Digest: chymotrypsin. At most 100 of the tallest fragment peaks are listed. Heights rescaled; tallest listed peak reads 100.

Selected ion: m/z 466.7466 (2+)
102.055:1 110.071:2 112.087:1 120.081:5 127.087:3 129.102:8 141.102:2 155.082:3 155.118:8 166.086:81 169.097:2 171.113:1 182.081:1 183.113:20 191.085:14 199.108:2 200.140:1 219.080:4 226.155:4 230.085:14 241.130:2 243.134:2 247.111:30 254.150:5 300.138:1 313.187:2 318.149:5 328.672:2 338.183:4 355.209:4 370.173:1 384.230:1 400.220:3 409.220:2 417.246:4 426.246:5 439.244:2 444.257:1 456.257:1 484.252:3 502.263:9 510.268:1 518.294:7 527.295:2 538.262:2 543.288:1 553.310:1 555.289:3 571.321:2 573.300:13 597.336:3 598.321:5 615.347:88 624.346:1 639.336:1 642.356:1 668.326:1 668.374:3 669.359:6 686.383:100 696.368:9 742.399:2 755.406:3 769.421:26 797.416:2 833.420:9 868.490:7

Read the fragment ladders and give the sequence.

The precursor sits at m/z 466.7466 with charge 2+, so the neutral mass is 931.479 Da.

From a start of water plus a proton (19.018), the y ions read from the C-terminal end:
y? 417.246: +398.228 = an unassigned stretch
y? 518.294: +101.048 = T
y? 615.347: +97.053 = P
y? 686.383: +71.036 = A
y? 833.420: +147.037 = M(+15.99)
The gap from the last y ion to the whole peptide (MH+) is 99.07, which corresponds to V

Here is the b series, read from the N-terminus and starting from a proton (1.007):
b2 247.111: +246.104 = tentatively M(+15.99) + V, order unknown
b3 318.149: +71.038 = A

From these steps alone: VM(+15.99)APT[gap 398.228].

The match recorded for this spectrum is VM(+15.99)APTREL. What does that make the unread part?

REL weighs 398.228, for the gap of 398.228.
Whole peptide: calculated 931.480 Da, measured 931.479.

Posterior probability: 99%
Identified fragments:
417.246 y3+
518.294 y4+
615.347 y5+
686.383 y6+
833.420 y7+
247.111 b2+
318.149 b3+
243.134 y2-H2O+
400.220 y3-NH3+
597.336 y5-H2O+
598.321 y5-NH3+
668.374 y6-H2O+
669.359 y6-NH3+
769.421 y7-CH4SO+
183.113 b2-CH4SO+
254.150 b3-CH4SO+
300.138 b3-H2O+
141.102 internal AP-CO
169.097 internal AP
171.113 internal PT-CO
191.085 internal M(+15.99)A-CO
199.108 internal PT
219.080 internal M(+15.99)A
355.209 internal PTR
426.246 internal APTR
484.252 internal PTRE
102.055 imm(E)
112.087 imm(R-NH3)